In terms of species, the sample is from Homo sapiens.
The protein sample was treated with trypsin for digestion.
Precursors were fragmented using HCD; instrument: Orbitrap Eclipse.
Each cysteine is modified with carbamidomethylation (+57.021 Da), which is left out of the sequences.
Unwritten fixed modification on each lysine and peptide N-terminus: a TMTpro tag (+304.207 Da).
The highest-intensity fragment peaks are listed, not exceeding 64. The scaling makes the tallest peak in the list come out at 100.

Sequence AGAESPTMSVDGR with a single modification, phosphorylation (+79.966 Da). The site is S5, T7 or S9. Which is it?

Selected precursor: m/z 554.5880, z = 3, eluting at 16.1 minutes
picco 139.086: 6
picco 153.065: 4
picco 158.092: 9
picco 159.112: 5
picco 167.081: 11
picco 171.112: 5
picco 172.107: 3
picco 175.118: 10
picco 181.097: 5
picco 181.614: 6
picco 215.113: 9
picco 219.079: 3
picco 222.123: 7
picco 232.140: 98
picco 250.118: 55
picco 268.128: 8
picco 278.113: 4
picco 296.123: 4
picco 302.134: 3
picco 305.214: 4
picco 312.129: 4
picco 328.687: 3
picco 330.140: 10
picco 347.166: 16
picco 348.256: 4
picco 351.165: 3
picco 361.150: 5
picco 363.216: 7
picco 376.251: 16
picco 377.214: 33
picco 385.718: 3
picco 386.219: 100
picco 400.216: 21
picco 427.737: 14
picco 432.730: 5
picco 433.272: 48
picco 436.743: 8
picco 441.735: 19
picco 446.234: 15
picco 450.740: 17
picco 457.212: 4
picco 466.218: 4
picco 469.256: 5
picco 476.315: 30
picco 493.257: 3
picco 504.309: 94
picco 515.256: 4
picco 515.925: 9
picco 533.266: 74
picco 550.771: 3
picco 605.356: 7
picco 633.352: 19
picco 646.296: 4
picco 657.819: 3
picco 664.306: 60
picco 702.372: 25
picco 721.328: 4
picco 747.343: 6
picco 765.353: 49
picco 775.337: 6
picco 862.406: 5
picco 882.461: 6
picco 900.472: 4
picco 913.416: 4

There is a fit between y7 at 765.353 and y8 at 862.406 and S5, and none between y7 at 765.353 and y8 at 862.406 and T7. Putting the modification on S5 matches y5 at 533.266, y6 at 664.306 and y7 at 765.353; putting it on S9 does not. The modification is placed on S5, which gives AGAES[+79.9663]PTMSVDGR.

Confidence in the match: confident, 99%
Annotated peaks: y1 = 175.118 | y2 = 232.140 | y3 = 347.166 | y4 = 446.234 | y5 = 533.266 | y6 = 664.306 | y7 = 765.353 | y8 = 862.406 | b1 = 376.251 | b2 = 433.272 | b3 = 504.309 | b4 = 633.352 | y1-NH3 = 158.092 | y2-NH3 = 215.113 | y3-NH3 = 330.140 | y5-H2O = 515.256 | y6-H2O = 646.296 | y7-H2O = 747.343 | y9-H3PO4++ = 466.218 | b5-H3PO4 = 702.372 | b7-H3PO4 = 900.472 | a1 = 348.256 | a3 = 476.315 | a4 = 605.356 | internal MS = 219.079 | internal SVD = 302.134 | intact tag = 305.214